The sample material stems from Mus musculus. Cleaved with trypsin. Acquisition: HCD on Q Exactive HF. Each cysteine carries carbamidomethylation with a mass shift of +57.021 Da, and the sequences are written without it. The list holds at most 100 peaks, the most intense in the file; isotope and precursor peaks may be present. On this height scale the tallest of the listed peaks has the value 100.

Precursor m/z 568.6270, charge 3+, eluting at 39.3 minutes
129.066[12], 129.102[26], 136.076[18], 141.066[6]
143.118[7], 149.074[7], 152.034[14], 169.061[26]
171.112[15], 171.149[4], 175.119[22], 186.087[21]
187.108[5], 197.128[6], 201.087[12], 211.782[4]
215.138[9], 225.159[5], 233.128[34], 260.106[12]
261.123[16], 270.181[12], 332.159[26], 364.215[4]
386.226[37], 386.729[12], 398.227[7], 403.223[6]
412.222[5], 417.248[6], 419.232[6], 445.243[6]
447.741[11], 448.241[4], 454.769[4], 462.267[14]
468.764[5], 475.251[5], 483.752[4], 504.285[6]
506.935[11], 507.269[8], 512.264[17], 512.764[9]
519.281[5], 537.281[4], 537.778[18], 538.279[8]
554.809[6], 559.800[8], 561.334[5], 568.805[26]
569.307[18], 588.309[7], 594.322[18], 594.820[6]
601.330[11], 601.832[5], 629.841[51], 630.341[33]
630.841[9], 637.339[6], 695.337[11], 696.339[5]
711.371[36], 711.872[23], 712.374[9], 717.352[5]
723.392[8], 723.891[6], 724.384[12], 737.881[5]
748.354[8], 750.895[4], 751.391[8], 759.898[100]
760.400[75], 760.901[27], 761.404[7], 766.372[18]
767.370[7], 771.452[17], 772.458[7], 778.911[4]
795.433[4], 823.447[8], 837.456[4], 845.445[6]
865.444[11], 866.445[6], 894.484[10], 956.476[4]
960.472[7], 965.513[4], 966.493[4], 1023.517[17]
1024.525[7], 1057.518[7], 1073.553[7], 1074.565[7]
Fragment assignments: 175.119 y_1 +R, 771.452 y_6, 386.226 y_6^2+, 537.778 y_9^2+ +TSD, 594.322 y_10^2+ +I, 629.841 y_11^2+ +A, 711.371 y_12^2+ +Y, 759.898 y_13^2+ +P, 506.935 y_13^3+, 186.087 b_2 +GQ, 956.476 y_8-17, 1057.518 y_9-17, 750.895 y_13-18^2+, 751.391 y_13-17^2+, 169.061 b_2-17, 332.159 internal PYA, 445.243 internal PYAI, 136.076 Imm-Y, 386.729 y_6^2+ iso1, 507.269 y_13^3+ iso1, 538.279 y_9^2+ iso1, 594.820 y_10^2+ iso1, 630.341 y_11^2+ iso1, 630.841 y_11^2+ iso2, 711.872 y_12^2+ iso1, 712.374 y_12^2+ iso2, 760.400 y_13^2+ iso1, 760.901 y_13^2+ iso2, 761.404 y_13^2+ iso3, 772.458 y_6 iso1
Candidates, best first:
  GQPYAITSDTPELRR 99%
Modifications: none
Formula: C73H118N22O25
Monoisotopic mass: 1702.8638 Da
Intensity explained: 52%
Order taken from the database: G1-Q2, T7-D9, T10-R14